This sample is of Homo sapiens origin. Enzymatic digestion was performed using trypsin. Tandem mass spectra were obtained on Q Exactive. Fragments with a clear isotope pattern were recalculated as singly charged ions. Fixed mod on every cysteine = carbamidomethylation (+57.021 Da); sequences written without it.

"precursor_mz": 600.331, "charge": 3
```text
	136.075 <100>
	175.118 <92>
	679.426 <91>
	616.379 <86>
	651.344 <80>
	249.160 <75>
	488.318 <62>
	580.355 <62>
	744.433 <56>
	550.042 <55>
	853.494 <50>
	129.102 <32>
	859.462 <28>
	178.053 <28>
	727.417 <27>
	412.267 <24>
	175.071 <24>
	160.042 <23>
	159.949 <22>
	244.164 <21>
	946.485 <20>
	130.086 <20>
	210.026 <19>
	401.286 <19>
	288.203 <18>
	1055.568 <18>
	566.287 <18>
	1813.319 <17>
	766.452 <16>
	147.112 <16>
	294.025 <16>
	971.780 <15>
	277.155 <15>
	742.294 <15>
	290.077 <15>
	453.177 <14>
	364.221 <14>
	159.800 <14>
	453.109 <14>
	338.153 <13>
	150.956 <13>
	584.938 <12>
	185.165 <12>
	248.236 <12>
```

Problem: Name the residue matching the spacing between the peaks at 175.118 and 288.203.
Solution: The residue mass of leucine or isoleucine (L/I) is 113.084, which matches the gap of 113.085.

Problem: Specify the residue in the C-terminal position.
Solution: Arginine (R).

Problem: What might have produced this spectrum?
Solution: AALRPAVSSSDQQSLIR
Confidence: 99%

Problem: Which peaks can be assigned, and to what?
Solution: 175.07 -> internal SS; 175.12 -> y(1); 288.20 -> y(2); 401.29 -> y(3); 412.27 -> b(4); 488.32 -> y(4); 580.36 -> b(6); 616.38 -> y(5); 679.43 -> b(7); 727.42 -> y(6)-NH3; 744.43 -> y(6); 766.45 -> b(8); 853.49 -> b(9); 859.46 -> y(7); 946.49 -> y(8)

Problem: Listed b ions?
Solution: b4, b6, b7, b8 and b9.

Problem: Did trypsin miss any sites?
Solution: Missed sites: 0.